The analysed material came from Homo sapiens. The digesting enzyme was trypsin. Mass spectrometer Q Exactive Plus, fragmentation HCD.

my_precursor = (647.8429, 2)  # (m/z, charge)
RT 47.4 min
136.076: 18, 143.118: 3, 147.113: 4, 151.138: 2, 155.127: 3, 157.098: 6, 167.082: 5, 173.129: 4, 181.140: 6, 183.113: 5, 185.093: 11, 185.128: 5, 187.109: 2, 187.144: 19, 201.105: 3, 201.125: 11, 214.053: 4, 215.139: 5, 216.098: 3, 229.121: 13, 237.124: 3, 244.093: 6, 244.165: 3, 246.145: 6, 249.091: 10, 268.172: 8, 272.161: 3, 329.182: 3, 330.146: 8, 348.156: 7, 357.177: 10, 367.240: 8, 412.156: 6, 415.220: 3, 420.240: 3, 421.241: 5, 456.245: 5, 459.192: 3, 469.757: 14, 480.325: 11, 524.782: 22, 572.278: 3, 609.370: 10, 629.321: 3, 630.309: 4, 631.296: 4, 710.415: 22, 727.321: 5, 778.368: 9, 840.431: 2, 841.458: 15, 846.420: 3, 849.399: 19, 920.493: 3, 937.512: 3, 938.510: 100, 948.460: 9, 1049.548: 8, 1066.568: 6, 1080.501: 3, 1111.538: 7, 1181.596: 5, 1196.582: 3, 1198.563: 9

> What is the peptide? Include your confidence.
LDQPMTEIVSR(+6.02)
P(correct): 99%
Alternatives: none

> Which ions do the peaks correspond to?
y8 (938.51) | y9-H2O(2+) (524.78) | y6 (710.42) | y7 (841.46) | y8(2+) (469.76) | b2 (229.12) | y4 (480.33) | a2 (201.13) | b3 (357.18) | y5 (609.37) | y2 (268.17) | y9-NH3 (1049.55) | y3 (367.24) | internal-DQ (244.09) | y1 (181.14) | y9 (1066.57) | y10 (1181.60) | internal-DQ-CO (216.10) | y8-H2O (920.49) | internal-PMTEI (572.28) | internal-PMTE (459.19) | a3 (329.18) | internal-VS (187.11)

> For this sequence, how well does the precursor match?
The error is +1.4 ppm relative to the theoretical m/z of 647.8420.

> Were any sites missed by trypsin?
Missed cleavages: none.